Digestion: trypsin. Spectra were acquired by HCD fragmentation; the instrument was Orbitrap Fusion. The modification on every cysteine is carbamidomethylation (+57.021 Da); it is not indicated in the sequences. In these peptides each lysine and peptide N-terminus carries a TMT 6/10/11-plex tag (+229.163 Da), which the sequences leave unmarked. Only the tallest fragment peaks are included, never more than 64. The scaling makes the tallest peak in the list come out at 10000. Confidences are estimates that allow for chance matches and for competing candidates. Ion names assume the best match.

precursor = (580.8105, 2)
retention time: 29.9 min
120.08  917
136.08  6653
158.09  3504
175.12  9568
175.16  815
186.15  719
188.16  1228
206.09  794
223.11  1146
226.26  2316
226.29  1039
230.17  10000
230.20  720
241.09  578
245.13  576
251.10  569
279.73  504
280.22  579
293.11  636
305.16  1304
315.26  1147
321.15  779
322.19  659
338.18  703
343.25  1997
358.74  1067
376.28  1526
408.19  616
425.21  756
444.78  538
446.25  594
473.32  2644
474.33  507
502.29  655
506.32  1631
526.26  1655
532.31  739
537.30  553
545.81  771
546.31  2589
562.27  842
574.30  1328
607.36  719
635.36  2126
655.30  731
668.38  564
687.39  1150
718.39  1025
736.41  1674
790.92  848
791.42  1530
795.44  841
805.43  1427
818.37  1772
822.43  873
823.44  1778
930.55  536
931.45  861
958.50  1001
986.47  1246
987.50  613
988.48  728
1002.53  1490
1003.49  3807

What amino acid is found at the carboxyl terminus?
The residue is arginine (R).

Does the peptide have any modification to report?
None.

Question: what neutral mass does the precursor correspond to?
Subtract 1.00728 from the m/z and multiply the result by 2: 1159.606 Da.

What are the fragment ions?
ion	m/z
Imm-Y	136.08
y1-17	158.09
y1	175.12
int. SY-28	223.11
cleaved tag	230.17
int. SY	251.10
int. YE	293.11
a1	315.26
y2-17	321.15
y2	338.18
b1	343.25
y3-17	408.19
y3	425.21
b2	506.32
y4	526.26
b3	635.36
y5	655.30
b4-18	718.39
b4	736.41
a5	795.44
b5-18	805.43
y6	818.37
b5	823.44

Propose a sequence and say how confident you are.
LYETSYR 99%

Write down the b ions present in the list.
b1, b2, b3, b4 and b5.

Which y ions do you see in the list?
y1, y2, y3, y4, y5 and y6.

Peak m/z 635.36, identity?
The peak at m/z 635.36 is the ion b3, which here means the first 3 residues (LYE), charge 1+.

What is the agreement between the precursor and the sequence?
The calculated value is m/z 580.8111, and the resulting error is -1.0 ppm.